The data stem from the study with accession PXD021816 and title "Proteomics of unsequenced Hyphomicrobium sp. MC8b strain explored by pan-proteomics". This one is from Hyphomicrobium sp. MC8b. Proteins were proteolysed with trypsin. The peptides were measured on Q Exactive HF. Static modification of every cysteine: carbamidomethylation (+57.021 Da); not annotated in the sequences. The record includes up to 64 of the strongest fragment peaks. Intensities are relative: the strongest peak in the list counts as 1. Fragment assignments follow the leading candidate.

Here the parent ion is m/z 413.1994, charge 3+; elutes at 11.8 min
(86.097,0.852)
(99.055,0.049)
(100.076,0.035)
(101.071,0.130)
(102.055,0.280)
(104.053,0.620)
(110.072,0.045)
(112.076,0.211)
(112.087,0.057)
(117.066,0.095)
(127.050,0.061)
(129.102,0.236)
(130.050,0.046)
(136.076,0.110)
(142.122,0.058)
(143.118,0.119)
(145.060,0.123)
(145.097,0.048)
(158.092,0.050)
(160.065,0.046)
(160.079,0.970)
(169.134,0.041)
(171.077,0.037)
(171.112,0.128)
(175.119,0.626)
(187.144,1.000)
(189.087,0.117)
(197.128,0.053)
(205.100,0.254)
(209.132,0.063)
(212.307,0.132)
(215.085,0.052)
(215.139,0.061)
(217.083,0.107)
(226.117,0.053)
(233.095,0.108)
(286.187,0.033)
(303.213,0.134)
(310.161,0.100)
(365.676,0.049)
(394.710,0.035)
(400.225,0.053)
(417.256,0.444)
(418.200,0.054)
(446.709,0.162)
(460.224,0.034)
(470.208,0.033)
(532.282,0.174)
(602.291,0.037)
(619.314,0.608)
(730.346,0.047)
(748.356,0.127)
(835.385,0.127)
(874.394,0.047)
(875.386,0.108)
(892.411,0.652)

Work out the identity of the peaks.
175.12: y1
303.21: y2
417.26: y3
209.13: y3++
532.28: y4
619.31: y5
310.16: y5++
748.36: y6
835.39: y7
418.20: y7++
892.41: y8
446.71: y8++
233.10: b2
158.09: y1-NH3
286.19: y2-NH3
400.23: y3-NH3
602.29: y5-NH3
730.35: y6-H2O
365.68: y6-H2O++
874.39: y8-H2O
875.39: y8-NH3
215.09: b2-H2O
205.10: a2
117.07: internal GS-CO
127.05: internal GS-H2O
143.12: internal IG-CO
145.06: internal GS
171.11: internal IG
187.14: internal TI-CO
189.09: internal SE-CO
197.13: internal TI-H2O
215.14: internal TI
217.08: internal SE
86.10: Imm-L/I
102.06: Imm-E
104.05: Imm-M
112.09: Imm-R-NH3

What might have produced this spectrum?
MTIGSESDNKR, high

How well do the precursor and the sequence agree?
The deviation from the calculated m/z of 413.1996 is -0.4 ppm.

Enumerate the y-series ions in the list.
y1, y2, y3, y4, y5, y6, y7 and y8.

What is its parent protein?
Histidinol-phosphate aminotransferase (hisC, A0A1I7NQ58, Hyphomicrobium facile), residues 344 to 354.